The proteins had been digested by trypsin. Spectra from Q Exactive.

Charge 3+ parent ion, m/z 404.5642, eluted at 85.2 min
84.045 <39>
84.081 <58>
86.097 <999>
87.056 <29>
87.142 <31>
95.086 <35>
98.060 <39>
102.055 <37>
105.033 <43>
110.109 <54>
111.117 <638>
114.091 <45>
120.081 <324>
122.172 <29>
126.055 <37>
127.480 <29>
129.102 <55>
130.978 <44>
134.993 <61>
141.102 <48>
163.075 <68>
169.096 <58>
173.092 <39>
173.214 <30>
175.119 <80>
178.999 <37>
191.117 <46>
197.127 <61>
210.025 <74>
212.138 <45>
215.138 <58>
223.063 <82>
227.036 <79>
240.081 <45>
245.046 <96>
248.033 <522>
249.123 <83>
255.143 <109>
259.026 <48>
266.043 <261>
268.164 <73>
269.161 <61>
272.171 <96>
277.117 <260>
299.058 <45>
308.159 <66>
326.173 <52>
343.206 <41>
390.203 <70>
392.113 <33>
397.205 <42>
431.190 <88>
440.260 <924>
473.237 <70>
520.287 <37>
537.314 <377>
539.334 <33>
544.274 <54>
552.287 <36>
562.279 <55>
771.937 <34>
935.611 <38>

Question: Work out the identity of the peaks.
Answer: 175.12 [y1] | 272.17 [y2] | 343.21 [y3] | 440.26 [y4] | 537.31 [y5] | 269.16 [y5++] | 277.12 [b2] | 390.20 [b3] | 562.28 [b5] | 255.14 [y2-NH3] | 520.29 [y5-NH3] | 473.24 [b4-H2O] | 544.27 [b5-H2O] | 249.12 [a2] | 141.10 [internal PA-CO] | 169.10 [internal PA] | 173.09 [internal TA] | 197.13 [internal LT-H2O] | 215.14 [internal LT] | 84.05 [imm. E-H2O] | 86.10 [imm. L/I] | 102.06 [imm. E] | 120.08 [imm. F]

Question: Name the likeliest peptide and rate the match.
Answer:
* FELTAIPPAPR	0.99

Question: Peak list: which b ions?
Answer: b2, b3 and b5.

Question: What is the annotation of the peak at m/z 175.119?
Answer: m/z 175.119 is identified as y1, representing the last residue (R), charge 1+.